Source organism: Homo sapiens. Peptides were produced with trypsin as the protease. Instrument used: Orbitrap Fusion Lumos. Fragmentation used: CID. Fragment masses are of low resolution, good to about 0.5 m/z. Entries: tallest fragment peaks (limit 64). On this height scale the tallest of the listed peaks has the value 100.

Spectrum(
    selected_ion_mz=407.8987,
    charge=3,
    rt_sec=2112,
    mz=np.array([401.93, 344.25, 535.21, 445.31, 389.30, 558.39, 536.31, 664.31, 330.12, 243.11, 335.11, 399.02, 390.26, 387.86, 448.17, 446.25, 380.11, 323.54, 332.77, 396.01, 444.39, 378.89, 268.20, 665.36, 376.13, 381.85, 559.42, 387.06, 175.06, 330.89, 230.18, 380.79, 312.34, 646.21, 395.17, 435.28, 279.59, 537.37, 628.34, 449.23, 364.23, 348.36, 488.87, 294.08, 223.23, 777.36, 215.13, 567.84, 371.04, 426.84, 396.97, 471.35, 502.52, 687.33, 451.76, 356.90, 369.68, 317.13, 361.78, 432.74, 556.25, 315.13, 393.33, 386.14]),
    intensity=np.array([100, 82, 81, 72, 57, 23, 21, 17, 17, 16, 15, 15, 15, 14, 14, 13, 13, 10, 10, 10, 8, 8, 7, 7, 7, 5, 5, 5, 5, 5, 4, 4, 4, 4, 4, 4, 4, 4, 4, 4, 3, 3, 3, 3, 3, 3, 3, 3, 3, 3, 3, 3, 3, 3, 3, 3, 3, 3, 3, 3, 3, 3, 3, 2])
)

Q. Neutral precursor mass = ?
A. 1220.674 Da = 3 × (m/z − 1.00728).

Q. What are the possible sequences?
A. SK[TMT6plex]LESLC[Carbamidomethyl]R, 99%

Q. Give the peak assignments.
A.
y_1	175.06
y_4(2+)	268.20
y_2-18	317.13
y_5(2+)	332.77
y_2	335.11
b_4(2+)	344.25
b_5(2+)	387.86
y_6(2+)	389.30
p-18(3+)	401.93
b_6(2+)	444.39
b_2	445.31
b_2 isotope	446.25
y_3	448.17
y_3 isotope	449.23
y_4	535.21
y_4 isotope	536.31
b_3	558.39
b_3 isotope	559.42
y_7(2+)	567.84
y_5	664.31
y_5 isotope	665.36
b_4	687.33
y_6	777.36